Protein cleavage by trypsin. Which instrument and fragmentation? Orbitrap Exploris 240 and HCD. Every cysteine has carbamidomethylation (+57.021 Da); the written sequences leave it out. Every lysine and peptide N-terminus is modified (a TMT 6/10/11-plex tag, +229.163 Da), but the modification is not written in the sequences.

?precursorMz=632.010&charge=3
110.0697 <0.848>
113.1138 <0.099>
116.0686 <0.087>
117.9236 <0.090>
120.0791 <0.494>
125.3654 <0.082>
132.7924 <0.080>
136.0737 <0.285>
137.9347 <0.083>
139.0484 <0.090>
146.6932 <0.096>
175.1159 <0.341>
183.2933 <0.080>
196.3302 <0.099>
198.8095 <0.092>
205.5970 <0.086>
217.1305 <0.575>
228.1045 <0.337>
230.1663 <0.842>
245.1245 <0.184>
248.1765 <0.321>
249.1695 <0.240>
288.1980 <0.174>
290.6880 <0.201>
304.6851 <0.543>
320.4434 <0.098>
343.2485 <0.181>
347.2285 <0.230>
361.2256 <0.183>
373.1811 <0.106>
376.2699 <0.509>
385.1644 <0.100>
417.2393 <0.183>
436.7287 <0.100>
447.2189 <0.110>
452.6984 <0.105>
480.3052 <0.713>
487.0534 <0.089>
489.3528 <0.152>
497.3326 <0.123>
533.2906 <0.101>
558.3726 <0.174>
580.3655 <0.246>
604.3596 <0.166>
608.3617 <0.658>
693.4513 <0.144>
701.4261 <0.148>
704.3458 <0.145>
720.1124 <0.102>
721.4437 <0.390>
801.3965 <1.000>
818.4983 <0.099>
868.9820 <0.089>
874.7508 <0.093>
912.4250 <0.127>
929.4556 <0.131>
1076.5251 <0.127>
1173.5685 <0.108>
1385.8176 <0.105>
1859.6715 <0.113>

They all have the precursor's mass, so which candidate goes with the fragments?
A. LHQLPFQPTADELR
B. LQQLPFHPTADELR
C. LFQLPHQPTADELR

Result: A, LHQLPFQPTADELR.

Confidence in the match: confident, 99%
Interpreted peaks: 110.0697 imm. H; 120.0791 imm. F; 175.1159 y1; 217.1305 int PF-28; 230.1663 cleaved tag; 245.1245 int PF; 288.1980 y2; 304.6851 b3^2+; 343.2485 b1; 361.2256 b4^2+; 373.1811 int PFQ; 385.1644 int PTAD; 417.2393 y3; 480.3052 b2; 580.3655 a3; 608.3617 b3; 693.4513 a4; 704.3458 y6; 721.4437 b4; 801.3965 y7; 818.4983 b5; 912.4250 y8-17; 929.4556 y8; 1076.5251 y9; 1173.5685 y10